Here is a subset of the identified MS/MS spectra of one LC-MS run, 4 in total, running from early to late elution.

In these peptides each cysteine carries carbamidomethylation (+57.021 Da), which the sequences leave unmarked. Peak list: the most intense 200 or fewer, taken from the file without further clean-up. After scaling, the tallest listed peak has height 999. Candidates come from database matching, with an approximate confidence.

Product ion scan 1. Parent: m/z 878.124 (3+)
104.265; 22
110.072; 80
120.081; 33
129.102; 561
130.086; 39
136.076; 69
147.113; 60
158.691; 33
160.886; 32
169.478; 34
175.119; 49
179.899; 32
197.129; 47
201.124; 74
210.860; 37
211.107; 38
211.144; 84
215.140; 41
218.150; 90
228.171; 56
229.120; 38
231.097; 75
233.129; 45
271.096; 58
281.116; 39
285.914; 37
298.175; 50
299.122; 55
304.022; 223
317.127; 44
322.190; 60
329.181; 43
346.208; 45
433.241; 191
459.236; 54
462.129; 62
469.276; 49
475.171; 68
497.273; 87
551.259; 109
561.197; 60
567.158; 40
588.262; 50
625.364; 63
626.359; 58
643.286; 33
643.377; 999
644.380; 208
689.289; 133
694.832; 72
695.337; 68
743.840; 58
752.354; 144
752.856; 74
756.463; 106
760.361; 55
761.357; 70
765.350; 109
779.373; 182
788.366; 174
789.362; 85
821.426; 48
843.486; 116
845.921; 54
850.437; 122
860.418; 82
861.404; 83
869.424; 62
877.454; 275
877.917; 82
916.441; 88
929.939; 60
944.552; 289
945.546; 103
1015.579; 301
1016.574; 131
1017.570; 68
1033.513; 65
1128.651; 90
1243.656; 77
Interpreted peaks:
147.11,y1+
218.15,y2+
346.21,y3+
433.24,y4+
643.38,y6+
322.19,y6++
756.46,y7+
843.49,y8+
944.55,y9+
1015.58,y10+
1128.65,y11+
228.17,b2+
459.24,b4+
689.29,b6+
788.37,b7+
916.44,b8+
694.83,b12++
752.35,b13++
129.10,y1-H2O+
130.09,y1-NH3+
201.12,y2-NH3+
329.18,y3-NH3+
625.36,y6-H2O+
626.36,y6-NH3+
211.14,b2-NH3+
743.84,b13-NH3++
929.94,b17-NH3++
760.36,a7+
197.13,int(LT-H2O)
215.14,int(LT)
229.12,int(DL)
231.10,int(TE)
298.18,int(SIP)
462.13,int(CADD)
475.17,int(TEED)
497.27,int(PLSQA)
644.38,y6+ isotope
695.34,b12++ isotope
752.86,b13++ isotope
1016.57,y10+ isotope
1017.57,y10+ 2nd isotope
Rank 1: KVCADDVKLTEEDLATSIPLSQAK picked at isotope +1 (99%)
Modified residues: only the fixed ones; Theoretical neutral mass: 2630.3473 Da; Intensity explained: 65%; Taxon: Helicobacter cinaedi; Measured neutral mass: 2631.350 Da (M+1 peak); Order taken from the database: K1-V2, C3-A4, L9-E12, P19-L20

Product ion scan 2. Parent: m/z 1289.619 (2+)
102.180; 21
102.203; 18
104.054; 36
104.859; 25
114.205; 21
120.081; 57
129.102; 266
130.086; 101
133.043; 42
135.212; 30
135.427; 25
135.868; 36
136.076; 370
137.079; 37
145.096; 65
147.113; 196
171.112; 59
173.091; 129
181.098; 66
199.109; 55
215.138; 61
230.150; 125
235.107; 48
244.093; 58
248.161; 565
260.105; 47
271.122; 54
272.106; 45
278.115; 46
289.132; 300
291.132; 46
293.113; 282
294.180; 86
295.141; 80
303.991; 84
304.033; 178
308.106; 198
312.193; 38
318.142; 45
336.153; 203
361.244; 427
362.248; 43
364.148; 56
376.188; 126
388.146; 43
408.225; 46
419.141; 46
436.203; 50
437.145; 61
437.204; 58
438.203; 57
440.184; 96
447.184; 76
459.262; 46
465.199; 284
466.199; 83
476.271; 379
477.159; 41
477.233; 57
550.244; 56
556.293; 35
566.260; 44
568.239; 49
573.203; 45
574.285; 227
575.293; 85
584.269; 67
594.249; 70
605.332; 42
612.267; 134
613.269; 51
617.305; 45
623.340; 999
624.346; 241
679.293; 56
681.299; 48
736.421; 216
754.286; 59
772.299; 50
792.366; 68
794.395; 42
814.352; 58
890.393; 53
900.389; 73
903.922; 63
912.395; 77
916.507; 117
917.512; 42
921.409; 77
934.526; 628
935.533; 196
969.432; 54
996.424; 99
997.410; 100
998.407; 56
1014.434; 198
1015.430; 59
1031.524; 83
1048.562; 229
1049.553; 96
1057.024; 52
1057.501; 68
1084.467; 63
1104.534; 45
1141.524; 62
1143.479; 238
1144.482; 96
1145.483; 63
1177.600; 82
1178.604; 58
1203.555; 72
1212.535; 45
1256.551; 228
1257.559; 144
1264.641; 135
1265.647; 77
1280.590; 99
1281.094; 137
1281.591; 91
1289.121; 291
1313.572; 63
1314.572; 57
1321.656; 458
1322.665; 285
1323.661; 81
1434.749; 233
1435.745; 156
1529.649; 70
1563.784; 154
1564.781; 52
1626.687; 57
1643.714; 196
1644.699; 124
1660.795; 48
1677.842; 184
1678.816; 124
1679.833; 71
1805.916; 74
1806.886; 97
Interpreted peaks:
147.11,y1+
248.16,y2+
361.24,y3+
476.27,y4+
623.34,y5+
736.42,y6+
934.53,y8+
1048.56,y9+
1177.60,y10+
1264.64,y11+
1321.66,y12+
1434.75,y13+
1563.78,y14+
1677.84,y15+
1805.92,y16+
1057.02,y18++
173.09,b2+
336.15,b3+
465.20,b4+
612.27,b5+
772.30,b6+
900.39,b7+
1014.43,b8+
1143.48,b9+
1256.55,b10+
1313.57,b11+
1529.65,b13+
1643.71,b14+
921.41,b16++
129.10,y1-H2O+
130.09,y1-NH3+
230.15,y2-H2O+
605.33,y5-H2O+
916.51,y8-H2O+
1031.52,y9-NH3+
1660.80,y15-NH3+
318.14,b3-H2O+
447.18,b4-H2O+
594.25,b5-H2O+
754.29,b6-H2O+
996.42,b8-H2O+
997.41,b8-NH3+
1626.69,b14-NH3+
912.40,b16-H2O++
969.43,b17-NH3++
145.10,a2+
437.20,a4+
584.27,a5+
1280.59,prec-NH3++
171.11,int(LG)
181.10,int(PT-H2O)
199.11,int(PT)
215.14,int(TI)
235.11,int(AY)
244.09,int(NE)
289.13,int(CK)
293.11,int(YE)
294.18,int(PTI-H2O)
308.11,int(FC)
312.19,int(PTI)
364.15,int(AYE)
376.19,int(IFD)
388.15,int(GSEN)
419.14,int(EFC-H2O)
436.20,int(FCK)
437.15,int(EFC)
440.18,int(YEF)
459.26,int(PTIF)
477.23,int(TIFD)
550.24,int(FCKN)
574.29,int(PTIFD)
120.08,immonium F
133.04,immonium C(cam)
136.08,immonium Y
137.08,immonium Y isotope
362.25,y3+ isotope
466.20,b4+ isotope
575.29,int(PTIFD) isotope
613.27,b5+ isotope
624.35,y5+ isotope
917.51,y8-H2O+ isotope
935.53,y8+ isotope
998.41,b8-NH3+ isotope
1015.43,b8+ isotope
1144.48,b9+ isotope
1145.48,b9+ 2nd isotope
1178.60,y10+ isotope
1257.56,b10+ isotope
1265.65,y11+ isotope
1281.09,prec-NH3++ isotope
1281.59,prec-NH3++ 2nd isotope
1314.57,b11+ isotope
1322.67,y12+ isotope
1323.66,y12+ 2nd isotope
1435.75,y13+ isotope
1564.78,y14+ isotope
Rank 1: TAYEFCKNELGSENPTIFDITK picked at isotope +1 (99%)
Modified residues: only the fixed ones; Theoretical neutral mass: 2576.2105 Da; Intensity explained: 83%; Taxon: Helicobacter cinaedi; Measured neutral mass: 2577.223 Da (M+1 peak); Order taken from the database: T1-A2, P15-T16

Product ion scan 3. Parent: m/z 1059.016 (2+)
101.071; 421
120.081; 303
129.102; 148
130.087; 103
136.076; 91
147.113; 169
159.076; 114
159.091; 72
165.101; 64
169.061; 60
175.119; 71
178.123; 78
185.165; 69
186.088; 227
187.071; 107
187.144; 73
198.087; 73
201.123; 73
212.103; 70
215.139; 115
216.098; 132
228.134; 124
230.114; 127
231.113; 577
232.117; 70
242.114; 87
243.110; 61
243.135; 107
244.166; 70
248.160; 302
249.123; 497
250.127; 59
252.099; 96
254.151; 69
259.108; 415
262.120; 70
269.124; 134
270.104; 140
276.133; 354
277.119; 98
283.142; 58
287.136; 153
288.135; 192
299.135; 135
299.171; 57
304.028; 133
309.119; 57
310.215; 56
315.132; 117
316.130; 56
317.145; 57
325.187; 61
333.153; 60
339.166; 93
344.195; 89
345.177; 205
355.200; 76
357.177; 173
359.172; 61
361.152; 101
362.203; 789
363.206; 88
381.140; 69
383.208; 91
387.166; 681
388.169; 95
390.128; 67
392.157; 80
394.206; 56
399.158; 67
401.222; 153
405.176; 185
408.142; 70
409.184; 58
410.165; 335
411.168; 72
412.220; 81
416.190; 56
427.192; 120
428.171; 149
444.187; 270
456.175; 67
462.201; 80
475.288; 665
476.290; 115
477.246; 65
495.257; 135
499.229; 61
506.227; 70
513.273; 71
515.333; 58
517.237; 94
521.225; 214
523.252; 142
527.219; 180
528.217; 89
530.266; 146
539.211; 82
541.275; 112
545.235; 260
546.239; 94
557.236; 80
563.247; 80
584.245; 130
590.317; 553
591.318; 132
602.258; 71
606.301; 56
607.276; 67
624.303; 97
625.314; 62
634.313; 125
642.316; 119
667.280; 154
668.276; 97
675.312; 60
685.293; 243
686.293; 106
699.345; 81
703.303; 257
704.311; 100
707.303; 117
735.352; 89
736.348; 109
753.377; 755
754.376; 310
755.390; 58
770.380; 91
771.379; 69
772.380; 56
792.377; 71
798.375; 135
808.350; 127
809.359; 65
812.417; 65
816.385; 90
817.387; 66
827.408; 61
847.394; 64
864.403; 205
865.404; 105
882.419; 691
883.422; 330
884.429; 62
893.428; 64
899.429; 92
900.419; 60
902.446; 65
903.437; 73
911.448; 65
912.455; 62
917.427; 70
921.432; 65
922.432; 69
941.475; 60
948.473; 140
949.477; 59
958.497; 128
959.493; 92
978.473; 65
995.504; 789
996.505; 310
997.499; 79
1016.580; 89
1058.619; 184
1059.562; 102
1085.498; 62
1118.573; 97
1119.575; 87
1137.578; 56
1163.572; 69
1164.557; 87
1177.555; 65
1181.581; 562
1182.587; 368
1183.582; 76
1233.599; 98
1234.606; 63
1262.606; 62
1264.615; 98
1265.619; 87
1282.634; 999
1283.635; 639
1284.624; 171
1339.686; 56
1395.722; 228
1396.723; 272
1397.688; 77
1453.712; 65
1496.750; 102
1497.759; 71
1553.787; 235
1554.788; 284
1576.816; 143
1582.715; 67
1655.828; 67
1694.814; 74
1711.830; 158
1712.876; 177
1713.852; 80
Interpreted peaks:
147.11,y1+
248.16,y2+
362.20,y3+
475.29,y4+
590.32,y5+
753.38,y6+
882.42,y7+
995.50,y8+
1181.58,y9+
1282.63,y10+
1395.72,y11+
1496.75,y12+
1553.79,y13+
277.12,b2+
405.18,b3+
462.20,b4+
563.25,b5+
129.10,y1-H2O+
130.09,y1-NH3+
344.20,y3-H2O+
345.18,y3-NH3+
736.35,y6-NH3+
864.40,y7-H2O+
978.47,y8-NH3+
1163.57,y9-H2O+
1164.56,y9-NH3+
1264.62,y10-H2O+
1694.81,y15-NH3+
911.45,y16-H2O++
259.11,b2-H2O+
387.17,b3-H2O+
444.19,b4-H2O+
545.24,b5-H2O+
602.26,b6-H2O+
703.30,b7-H2O+
816.39,b8-H2O+
917.43,b9-H2O+
249.12,a2+
159.08,int(GT)
186.09,int(QG)
187.14,int(TI-CO)
198.09,int(NT-H2O)
215.14,int(TI)
216.10,int(NT)
228.13,int(IN)
243.14,int(LE)
269.12,int(QGT-H2O)
276.13,int(FQ)
287.14,int(QGT)
288.14,int(TW)
317.15,int(GTGT)
333.15,int(FQG)
390.13,int(EYD-H2O)
408.14,int(EYD)
506.23,int(YDIN)
521.23,int(LEYD)
101.07,immonium Q
120.08,immonium F
136.08,immonium Y
159.09,immonium W
250.13,a2+ isotope
363.21,y3+ isotope
388.17,b3-H2O+ isotope
476.29,y4+ isotope
546.24,b5-H2O+ isotope
591.32,y5+ isotope
704.31,b7-H2O+ isotope
754.38,y6+ isotope
817.39,b8-H2O+ isotope
865.40,y7-H2O+ isotope
883.42,y7+ isotope
884.43,y7+ 2nd isotope
996.51,y8+ isotope
1182.59,y9+ isotope
1183.58,y9+ 2nd isotope
1265.62,y10-H2O+ isotope
1283.64,y10+ isotope
1396.72,y11+ isotope
1497.76,y12+ isotope
1554.79,y13+ isotope
Rank 1: EFQGTGTITWLEYDINTK picked at isotope +1 (99%)
Modified residues: none; Theoretical neutral mass: 2115.0161 Da; Intensity explained: 61%; Taxon: Helicobacter cinaedi; Measured neutral mass: 2116.017 Da (M+1 peak); Order taken from the database: E1-F2

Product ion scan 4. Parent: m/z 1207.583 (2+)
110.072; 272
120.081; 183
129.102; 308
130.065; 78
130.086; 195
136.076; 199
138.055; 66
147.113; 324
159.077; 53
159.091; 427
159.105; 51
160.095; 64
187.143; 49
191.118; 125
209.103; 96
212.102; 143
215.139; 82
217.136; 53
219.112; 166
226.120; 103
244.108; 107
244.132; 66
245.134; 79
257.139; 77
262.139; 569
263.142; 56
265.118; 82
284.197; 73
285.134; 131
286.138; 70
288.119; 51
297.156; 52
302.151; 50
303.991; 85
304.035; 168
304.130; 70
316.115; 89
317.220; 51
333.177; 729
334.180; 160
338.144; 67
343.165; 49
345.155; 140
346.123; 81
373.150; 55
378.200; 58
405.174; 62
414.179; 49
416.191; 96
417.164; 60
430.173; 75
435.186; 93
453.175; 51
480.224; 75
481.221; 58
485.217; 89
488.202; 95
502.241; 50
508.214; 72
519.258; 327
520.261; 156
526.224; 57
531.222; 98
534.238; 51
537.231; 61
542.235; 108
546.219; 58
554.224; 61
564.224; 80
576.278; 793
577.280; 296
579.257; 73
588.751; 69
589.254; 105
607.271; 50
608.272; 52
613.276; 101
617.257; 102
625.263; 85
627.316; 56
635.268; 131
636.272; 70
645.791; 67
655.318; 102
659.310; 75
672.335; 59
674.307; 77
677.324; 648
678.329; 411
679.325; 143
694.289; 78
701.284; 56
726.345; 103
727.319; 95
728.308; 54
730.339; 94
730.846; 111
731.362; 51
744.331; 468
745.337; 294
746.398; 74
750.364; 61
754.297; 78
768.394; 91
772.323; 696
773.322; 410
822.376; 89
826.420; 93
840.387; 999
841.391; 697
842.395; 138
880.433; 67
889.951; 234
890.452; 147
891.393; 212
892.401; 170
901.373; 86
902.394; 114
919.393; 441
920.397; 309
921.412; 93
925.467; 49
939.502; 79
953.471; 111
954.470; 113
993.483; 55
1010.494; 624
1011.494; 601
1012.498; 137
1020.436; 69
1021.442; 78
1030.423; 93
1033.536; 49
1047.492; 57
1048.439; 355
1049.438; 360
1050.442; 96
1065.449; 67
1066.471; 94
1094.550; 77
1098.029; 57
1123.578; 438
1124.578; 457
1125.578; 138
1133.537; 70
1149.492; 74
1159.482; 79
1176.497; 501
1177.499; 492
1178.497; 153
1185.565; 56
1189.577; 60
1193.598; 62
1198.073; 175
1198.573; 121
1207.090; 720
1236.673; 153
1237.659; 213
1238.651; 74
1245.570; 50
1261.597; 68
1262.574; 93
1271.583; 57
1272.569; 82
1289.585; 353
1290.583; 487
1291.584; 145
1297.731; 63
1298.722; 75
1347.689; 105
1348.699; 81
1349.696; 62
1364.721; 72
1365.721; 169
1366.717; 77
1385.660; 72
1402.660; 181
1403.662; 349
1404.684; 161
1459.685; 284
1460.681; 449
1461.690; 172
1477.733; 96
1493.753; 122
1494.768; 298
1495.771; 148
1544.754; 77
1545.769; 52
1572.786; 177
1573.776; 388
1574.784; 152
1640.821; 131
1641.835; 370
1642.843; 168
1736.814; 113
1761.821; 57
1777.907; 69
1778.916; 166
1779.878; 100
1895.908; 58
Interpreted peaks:
147.11,y1+
262.14,y2+
333.18,y3+
519.26,y4+
576.28,y5+
677.32,y6+
840.39,y7+
953.47,y8+
1010.49,y9+
1123.58,y10+
1364.72,y12+
1493.75,y13+
1640.82,y14+
219.11,b2+
435.19,b4+
564.22,b5+
635.27,b6+
772.32,b7+
919.39,b8+
1048.44,b9+
1176.50,b10+
588.75,b10++
1289.59,b11+
1402.66,b12+
1459.69,b13+
730.34,b13++
129.10,y1-H2O+
130.09,y1-NH3+
244.13,y2-H2O+
659.31,y6-H2O+
822.38,y7-H2O+
1347.69,y12-NH3+
302.15,b3-H2O+
546.22,b5-H2O+
617.26,b6-H2O+
1030.42,b9-H2O+
191.12,a2+
607.27,a6+
744.33,a7+
891.39,a8+
1020.44,a9+
1198.07,prec-NH3++
159.08,int(TG)
209.10,int(AH)
244.11,int(GW)
257.14,int(HF-CO)
265.12,int(YT)
284.20,int(ILG)
285.13,int(HF)
288.12,int(ATD)
316.12,int(DEA)
338.14,int(EAH)
345.16,int(TGW)
346.12,int(TDE)
373.15,int(WAD)
378.20,int(IYT)
405.17,int(FEQ)
414.18,int(HFE)
416.19,int(TGWA)
417.16,int(ATDE)
430.17,int(GWAD)
453.18,int(DEAH)
485.22,int(EAHF)
542.24,int(HFEQ)
110.07,immonium H
120.08,immonium F
136.08,immonium Y
159.09,immonium W
160.10,immonium W isotope
263.14,y2+ isotope
334.18,y3+ isotope
520.26,y4+ isotope
577.28,y5+ isotope
589.25,b10++ isotope
608.27,a6+ isotope
636.27,b6+ isotope
678.33,y6+ isotope
730.85,b13++ isotope
745.34,a7+ isotope
773.32,b7+ isotope
841.39,y7+ isotope
842.40,y7+ 2nd isotope
892.40,a8+ isotope
920.40,b8+ isotope
954.47,y8+ isotope
1011.49,y9+ isotope
1012.50,y9+ 2nd isotope
1021.44,a9+ isotope
1049.44,b9+ isotope
1050.44,b9+ 2nd isotope
1124.58,y10+ isotope
1125.58,y10+ 2nd isotope
1177.50,b10+ isotope
1178.50,b10+ 2nd isotope
1198.57,prec-NH3++ isotope
1290.58,b11+ isotope
1291.58,b11+ 2nd isotope
1348.70,y12-NH3+ isotope
1349.70,y12-NH3+ 2nd isotope
1365.72,y12+ isotope
1366.72,y12+ 2nd isotope
1403.66,b12+ isotope
1460.68,b13+ isotope
1461.69,b13+ 2nd isotope
1494.77,y13+ isotope
1495.77,y13+ 2nd isotope
1641.84,y14+ isotope
1642.84,y14+ 2nd isotope
Rank 1: FATDEAHFEQILGIYTGWADK picked at isotope +2 (99%)
Modified residues: none; Theoretical neutral mass: 2411.1434 Da; Intensity explained: 73%; Taxon: Helicobacter cinaedi; Measured neutral mass: 2413.151 Da (M+2 peak); Order taken from the database: F1-A2, T3-D4

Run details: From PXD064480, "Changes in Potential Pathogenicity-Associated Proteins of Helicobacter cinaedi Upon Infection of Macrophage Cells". The sample was taken from Helicobacter cinaedi CCUG 18818 = ATCC BAA-847. Sample details: strain: ATCC BAA-847. Digestion: trypsin. Recorded on Q Exactive HF.